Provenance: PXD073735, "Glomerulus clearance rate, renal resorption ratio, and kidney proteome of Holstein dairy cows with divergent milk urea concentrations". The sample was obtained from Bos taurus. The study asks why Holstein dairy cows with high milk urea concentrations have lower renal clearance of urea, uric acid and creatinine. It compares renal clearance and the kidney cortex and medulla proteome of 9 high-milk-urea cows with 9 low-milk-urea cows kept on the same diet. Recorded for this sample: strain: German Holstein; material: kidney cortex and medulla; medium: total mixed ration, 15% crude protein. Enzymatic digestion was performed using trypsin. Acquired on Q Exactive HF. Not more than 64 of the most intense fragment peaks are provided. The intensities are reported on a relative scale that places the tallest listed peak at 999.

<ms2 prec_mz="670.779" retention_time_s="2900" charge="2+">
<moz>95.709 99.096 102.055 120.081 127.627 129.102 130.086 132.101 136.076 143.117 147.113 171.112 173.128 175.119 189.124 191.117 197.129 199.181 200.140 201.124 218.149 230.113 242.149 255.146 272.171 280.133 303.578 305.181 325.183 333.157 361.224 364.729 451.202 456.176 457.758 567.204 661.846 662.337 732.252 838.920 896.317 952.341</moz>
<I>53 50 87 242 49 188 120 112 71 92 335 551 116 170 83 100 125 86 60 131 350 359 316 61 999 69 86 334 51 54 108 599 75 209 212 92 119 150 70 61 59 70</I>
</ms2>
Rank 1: IGAFGYM(ox)EC(triox)SAK
ID confidence: fairly high, 90%
Lower-ranked matches: none close
Modifications: oxidation on M7 and trioxidation on C9 | Calculated monoisotopic mass: 1339.5424 Da | Share of listed intensity explained: 46% | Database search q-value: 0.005 | Protein: Transforming protein RhoA (RHOA, P61585) | Protein positions: 151-162 | Neutral mass: 1339.543 Da | Order not fixed by the main ion series: I1-G2, G5-Y6, M7-E8
What each peak is: y1 = 147.113 | y2 = 218.149 | y3 = 305.181 | y4 = 456.176 | y6 = 732.252 | y8 = 952.341 | b2 = 171.112 | b3 = 242.149 | y1-H2O = 129.102 | y1-NH3 = 130.086 | y2-H2O = 200.140 | y2-NH3 = 201.124 | y5-H2O = 567.204 | a2 = 143.117 | internal-GAFG = 333.157 | immonium E = 102.055 | immonium F = 120.081 | immonium Y = 136.076